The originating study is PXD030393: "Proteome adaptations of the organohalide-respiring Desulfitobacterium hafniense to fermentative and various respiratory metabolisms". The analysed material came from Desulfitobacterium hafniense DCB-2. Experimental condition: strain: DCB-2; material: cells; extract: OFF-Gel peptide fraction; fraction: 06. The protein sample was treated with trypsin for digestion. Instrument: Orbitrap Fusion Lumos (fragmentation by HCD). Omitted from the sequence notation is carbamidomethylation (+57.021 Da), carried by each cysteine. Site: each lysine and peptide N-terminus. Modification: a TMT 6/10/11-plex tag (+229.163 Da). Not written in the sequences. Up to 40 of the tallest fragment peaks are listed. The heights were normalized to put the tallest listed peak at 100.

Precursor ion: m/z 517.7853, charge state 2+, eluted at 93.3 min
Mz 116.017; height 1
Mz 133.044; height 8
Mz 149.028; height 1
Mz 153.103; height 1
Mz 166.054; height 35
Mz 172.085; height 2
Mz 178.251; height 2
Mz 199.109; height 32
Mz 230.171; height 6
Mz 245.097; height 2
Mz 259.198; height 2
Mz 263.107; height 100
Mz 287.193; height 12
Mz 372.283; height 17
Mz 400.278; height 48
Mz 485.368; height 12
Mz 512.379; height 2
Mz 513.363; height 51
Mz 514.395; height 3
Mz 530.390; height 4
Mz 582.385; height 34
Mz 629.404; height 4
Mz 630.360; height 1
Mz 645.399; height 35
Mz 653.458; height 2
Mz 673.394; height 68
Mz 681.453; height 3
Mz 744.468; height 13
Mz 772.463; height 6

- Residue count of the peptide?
  The peptide has 7 residues.

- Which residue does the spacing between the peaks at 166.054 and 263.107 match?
  The gap comes to 97.053. The residue that fits is proline (P), residue mass 97.053.

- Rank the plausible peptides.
  1) GLICVPM[Oxidation]	0.99

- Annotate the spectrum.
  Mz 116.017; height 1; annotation unknown
Mz 133.044; height 8; annotation Imm-C(cam)
Mz 149.028; height 1; annotation unknown
Mz 153.103; height 1; annotation unknown
Mz 166.054; height 35; annotation y1
Mz 172.085; height 2; annotation unknown
Mz 178.251; height 2; annotation unknown
Mz 199.109; height 32; annotation y2-CH4SO
Mz 230.171; height 6; annotation cleaved tag
Mz 245.097; height 2; annotation y2-H2O
Mz 259.198; height 2; annotation a1
Mz 263.107; height 100; annotation y2
Mz 287.193; height 12; annotation b1
Mz 372.283; height 17; annotation a2
Mz 400.278; height 48; annotation b2
Mz 485.368; height 12; annotation a3
Mz 512.379; height 2; annotation unknown
Mz 513.363; height 51; annotation b3
Mz 514.395; height 3; annotation unknown
Mz 530.390; height 4; annotation unknown
Mz 582.385; height 34; annotation unknown
Mz 629.404; height 4; annotation unknown
Mz 630.360; height 1; annotation unknown
Mz 645.399; height 35; annotation a4
Mz 653.458; height 2; annotation unknown
Mz 673.394; height 68; annotation b4
Mz 681.453; height 3; annotation unknown
Mz 744.468; height 13; annotation a5
Mz 772.463; height 6; annotation b5

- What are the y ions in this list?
  y1 and y2.